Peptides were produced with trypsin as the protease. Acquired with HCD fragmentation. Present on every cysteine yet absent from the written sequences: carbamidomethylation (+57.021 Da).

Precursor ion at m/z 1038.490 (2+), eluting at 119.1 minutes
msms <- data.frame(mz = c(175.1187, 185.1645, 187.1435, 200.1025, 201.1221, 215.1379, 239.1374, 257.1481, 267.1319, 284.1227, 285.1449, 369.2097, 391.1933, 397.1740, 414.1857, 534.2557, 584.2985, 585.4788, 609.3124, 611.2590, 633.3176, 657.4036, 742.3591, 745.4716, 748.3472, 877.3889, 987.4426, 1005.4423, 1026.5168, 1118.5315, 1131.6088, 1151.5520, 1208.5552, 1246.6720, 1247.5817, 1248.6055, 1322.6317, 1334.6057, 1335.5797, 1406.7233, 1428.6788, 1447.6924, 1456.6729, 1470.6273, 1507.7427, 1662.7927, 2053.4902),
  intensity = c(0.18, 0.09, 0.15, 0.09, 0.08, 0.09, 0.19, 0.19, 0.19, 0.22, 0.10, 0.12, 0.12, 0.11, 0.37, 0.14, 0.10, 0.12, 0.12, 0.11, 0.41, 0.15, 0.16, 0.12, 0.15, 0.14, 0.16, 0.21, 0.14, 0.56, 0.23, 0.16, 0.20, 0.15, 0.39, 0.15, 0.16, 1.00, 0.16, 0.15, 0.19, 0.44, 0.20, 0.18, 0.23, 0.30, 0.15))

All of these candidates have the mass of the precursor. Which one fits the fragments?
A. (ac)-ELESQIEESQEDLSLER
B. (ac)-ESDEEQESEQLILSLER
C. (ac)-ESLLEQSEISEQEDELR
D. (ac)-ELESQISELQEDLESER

(ac)-ELESQISELQEDLESER (D). Matched b and y ions stand at 7 for A, 1 for B, 6 for C and 14 for D.

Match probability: 99%
Annotated peaks: {"175.1187": "y1+", "201.1221": "int. IS", "257.1481": "a2+", "267.1319": "b2-H2O+", "285.1449": "b2+", "391.1933": "y3+", "414.1857": "b3+", "611.2590": "b5-H2O+", "633.3176": "y5+", "742.3591": "b6+", "748.3472": "y6+", "877.3889": "y7+", "987.4426": "y8-H2O+", "1005.4423": "y8+", "1118.5315": "y9+", "1247.5817": "y10+", "1334.6057": "y11+", "1447.6924": "y12+", "1662.7927": "y14+"}